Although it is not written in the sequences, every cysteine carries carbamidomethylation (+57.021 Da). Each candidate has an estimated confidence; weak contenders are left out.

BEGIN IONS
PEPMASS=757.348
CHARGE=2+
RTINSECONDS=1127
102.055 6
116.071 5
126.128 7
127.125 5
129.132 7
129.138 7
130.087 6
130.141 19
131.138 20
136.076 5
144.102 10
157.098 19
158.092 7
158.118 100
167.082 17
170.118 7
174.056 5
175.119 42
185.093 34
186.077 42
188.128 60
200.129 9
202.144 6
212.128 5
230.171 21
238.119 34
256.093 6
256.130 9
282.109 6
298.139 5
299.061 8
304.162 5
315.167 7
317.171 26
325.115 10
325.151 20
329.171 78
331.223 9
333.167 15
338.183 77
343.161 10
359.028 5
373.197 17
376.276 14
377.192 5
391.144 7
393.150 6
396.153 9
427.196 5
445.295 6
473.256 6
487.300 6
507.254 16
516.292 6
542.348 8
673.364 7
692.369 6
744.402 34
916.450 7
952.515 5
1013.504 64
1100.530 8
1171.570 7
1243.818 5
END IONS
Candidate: [Carbamyl]-DPSASPGDAGEQAIR
Confidence in the match: confident, 99%
Explained intensity: 27%
Backbone bonds with an ion: 9 of 14
From protein: Vinculin (VCL, P18206)
Protein positions: 286-300
Marked peaks:
102.055,imm. E
158.092,y1-NH3
175.119,y1
238.119,int. PSA-H2O
256.093,b2
256.130,int. PSA
325.115,b3-H2O
343.161,int. PSAS
396.153,b4-H2O
487.300,y4
507.254,y10++
673.364,y6
744.402,y7
916.450,y9
1013.504,y10
1100.530,y11
1171.570,y12

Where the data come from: The sample under study is from Homo sapiens. Recorded for this sample: strain: U1810; material: lung cancer cell line cells; time: 32 h after transfection; method: TMT-10plex, HiRIEF, Q Exactive. Proteins were cut into peptides with trypsin. Fragmentation mode: HCD.